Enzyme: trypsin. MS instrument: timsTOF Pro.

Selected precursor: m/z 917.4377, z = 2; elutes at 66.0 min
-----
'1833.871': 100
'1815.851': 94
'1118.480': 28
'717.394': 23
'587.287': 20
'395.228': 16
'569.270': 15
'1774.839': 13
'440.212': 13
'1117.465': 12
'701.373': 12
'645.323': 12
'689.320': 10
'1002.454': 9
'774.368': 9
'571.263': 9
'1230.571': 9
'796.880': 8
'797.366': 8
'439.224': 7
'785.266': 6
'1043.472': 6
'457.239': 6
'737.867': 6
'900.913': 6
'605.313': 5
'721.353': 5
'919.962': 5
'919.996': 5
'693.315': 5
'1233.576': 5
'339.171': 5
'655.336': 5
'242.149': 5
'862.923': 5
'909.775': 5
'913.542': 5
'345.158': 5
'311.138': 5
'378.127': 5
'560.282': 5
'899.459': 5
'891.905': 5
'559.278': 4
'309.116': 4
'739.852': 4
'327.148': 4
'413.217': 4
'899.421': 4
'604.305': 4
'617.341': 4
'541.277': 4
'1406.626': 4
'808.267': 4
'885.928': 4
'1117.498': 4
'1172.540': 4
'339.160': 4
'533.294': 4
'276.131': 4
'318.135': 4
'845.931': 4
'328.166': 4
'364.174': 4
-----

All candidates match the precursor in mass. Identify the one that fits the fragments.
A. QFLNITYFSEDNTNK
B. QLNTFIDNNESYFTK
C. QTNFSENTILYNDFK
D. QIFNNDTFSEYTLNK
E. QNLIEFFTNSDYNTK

Choice B, QLNTFIDNNESYFTK.

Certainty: confident, 99%
Identified fragments: 242.15 -> b2, 339.17 -> b3-NH3, 395.23 -> y3, 439.22 -> b4-H2O, 440.21 -> b4-NH3, 457.24 -> b4, 587.29 -> b5-NH3, 604.31 -> b5, 645.32 -> y5, 689.32 -> y11++, 717.39 -> b6, 739.85 -> y12++, 774.37 -> y6, 796.88 -> y13++, 1002.45 -> y8, 1043.47 -> b9-NH3, 1117.47 -> y9, 1172.54 -> b10-NH3, 1230.57 -> y10, 1833.87 -> parent